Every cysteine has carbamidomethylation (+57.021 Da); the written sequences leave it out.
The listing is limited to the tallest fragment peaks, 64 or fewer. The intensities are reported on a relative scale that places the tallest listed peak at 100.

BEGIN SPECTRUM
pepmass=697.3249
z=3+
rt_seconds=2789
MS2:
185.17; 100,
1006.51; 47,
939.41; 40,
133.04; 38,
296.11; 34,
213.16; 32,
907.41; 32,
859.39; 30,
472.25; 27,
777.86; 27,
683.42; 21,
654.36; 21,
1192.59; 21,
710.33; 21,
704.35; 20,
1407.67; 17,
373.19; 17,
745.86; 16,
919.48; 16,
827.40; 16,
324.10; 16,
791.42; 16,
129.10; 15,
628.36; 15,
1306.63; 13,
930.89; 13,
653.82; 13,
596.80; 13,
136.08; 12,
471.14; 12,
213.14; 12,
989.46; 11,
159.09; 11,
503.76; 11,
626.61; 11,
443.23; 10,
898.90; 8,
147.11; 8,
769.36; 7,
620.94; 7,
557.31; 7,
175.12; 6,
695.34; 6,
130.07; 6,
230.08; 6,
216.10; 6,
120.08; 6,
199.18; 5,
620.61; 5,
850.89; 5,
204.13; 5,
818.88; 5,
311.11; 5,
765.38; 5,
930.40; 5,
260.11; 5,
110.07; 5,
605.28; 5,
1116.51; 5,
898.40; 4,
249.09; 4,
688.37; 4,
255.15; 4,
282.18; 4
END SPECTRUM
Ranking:
1) LVCYM[+15.9949]TNWSQYRPGNGK [99%]
Precursor mass error: +0.9 ppm; Matched intensity: 79%; Bond coverage: 13 of 16; From protein: chitinase (chia.1, Q7ZVF1); Taxon: Danio rerio
Fragment assignments:
y1-H2O 129.10
C(cam) immonium 133.04
Y immonium 136.08
y1 147.11
W immonium 159.09
a2 185.17
y2 204.13
b2 213.16
internal TN 216.10
internal M[+15.9949]T 249.09
internal VC 260.11
internal CY-CO 296.11
internal YM[+15.9949] 311.11
internal CY 324.10
b3 373.19
internal CYM[+15.9949] 471.14
y5 472.25
y9²⁺ 503.76
y10²⁺ 596.80
y15³⁺ 626.61
y6 628.36
y11²⁺ 653.82
y12-H2O²⁺ 695.34
y12²⁺ 704.35
y13-CH4SO²⁺ 745.86
y13²⁺ 777.86
y7 791.42
y14-CH4SO²⁺ 827.40
y14-NH3²⁺ 850.89
y14²⁺ 859.39
y15-CH4SO²⁺ 907.41
y8 919.48
y15-H2O²⁺ 930.40
y15-NH3²⁺ 930.89
y15²⁺ 939.41
y9 1006.51
y10 1192.59
y11 1306.63
y12 1407.67

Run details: Sample from Danio rerio. The sample: material: gastrointestinal tract. Digestion: trypsin. MS instrument: Q Exactive HF | fragmentation: HCD.